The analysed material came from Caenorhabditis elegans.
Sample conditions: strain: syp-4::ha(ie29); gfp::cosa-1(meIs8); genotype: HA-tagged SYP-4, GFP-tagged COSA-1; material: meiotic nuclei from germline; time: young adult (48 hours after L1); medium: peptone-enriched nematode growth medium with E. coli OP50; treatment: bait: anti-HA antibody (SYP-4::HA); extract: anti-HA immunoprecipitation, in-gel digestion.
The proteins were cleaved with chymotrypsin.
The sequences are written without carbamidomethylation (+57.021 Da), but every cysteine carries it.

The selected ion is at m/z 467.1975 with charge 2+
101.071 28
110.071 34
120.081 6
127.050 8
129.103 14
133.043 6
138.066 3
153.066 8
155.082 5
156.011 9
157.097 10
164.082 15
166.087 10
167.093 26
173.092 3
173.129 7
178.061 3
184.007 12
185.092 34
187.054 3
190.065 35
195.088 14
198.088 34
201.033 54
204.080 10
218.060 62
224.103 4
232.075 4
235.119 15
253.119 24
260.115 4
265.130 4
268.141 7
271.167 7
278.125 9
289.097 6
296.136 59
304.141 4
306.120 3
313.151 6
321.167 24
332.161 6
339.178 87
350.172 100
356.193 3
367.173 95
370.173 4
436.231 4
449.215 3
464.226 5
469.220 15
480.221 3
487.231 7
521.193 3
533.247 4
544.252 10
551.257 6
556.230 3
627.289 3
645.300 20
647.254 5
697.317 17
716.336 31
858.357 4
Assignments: {"166.087": "y1 +F", "253.119": "y2 +S", "350.172": "y3 +P", "487.231": "y4 +H", "544.252": "y5 +G", "645.300": "y6 +T", "716.336": "y7 +A", "218.060": "b2 +GC", "289.097": "b3 +A", "332.161": "y3-H2O", "469.220": "y4-H2O", "627.289": "y6-H2O", "858.357": "y8-H2O", "190.065": "a2", "278.125": "int TGH-H2O", "296.136": "int TGH", "367.173": "int ATGH", "110.071": "imm H", "120.081": "imm F", "133.043": "imm C(cam)"}
Sequences that fit: {"GCATGHPSF": "very high, 99%"}
Modifications: only the fixed ones
Elemental formula: C39H56N12O13S
Share of listed intensity explained: 51%
Bond coverage: 7 of 8
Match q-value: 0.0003
Species: Caenorhabditis elegans
Measured neutral mass: 932.380 Da